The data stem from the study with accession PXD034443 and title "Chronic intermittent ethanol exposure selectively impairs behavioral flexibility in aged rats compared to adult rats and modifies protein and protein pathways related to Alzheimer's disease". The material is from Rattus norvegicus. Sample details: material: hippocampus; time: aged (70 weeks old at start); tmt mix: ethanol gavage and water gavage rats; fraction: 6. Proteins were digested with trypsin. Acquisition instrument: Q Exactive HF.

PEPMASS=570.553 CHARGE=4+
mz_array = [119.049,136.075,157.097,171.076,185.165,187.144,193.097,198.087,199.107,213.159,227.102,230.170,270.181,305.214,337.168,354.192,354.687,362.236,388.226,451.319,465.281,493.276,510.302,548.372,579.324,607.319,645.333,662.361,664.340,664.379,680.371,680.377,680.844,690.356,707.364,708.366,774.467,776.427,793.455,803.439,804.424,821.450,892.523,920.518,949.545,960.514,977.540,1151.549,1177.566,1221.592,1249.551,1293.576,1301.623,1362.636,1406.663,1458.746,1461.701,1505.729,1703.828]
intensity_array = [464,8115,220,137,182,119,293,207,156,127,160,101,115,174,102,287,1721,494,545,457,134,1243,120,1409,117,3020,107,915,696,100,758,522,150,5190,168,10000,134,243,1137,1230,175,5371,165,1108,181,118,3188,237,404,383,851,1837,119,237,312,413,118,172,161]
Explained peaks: {"136.075": "immonium Y", "157.097": "int. VG", "185.165": "int. LV-28", "199.107": "int. PE-28", "213.159": "int. LV", "227.102": "int. PE", "270.181": "int. LVG", "305.214": "whole tag", "362.236": "b1", "451.319": "y1", "465.281": "a2", "493.276": "b2", "548.372": "y2", "579.324": "a3", "607.319": "b3", "680.371": "a4", "690.356": "b4-18", "708.366": "b4", "774.467": "y4", "793.455": "a5", "803.439": "b5-18", "804.424": "b5-17", "821.450": "b5", "892.523": "a6", "920.518": "b6", "949.545": "a7", "960.514": "b7-17", "977.540": "b7", "1293.576": "b9", "1406.663": "b10", "1458.746": "y10", "1505.729": "b11"}
Assignment: (tmtpro)-GMNTLVGYDLVPEPK(tmtpro) and a calcium ion in place of two protons (+37.947 Da), position not fixed by the fragments - very likely, 90%
Taxon: Rattus norvegicus
Measured neutral mass: 2278.183 Da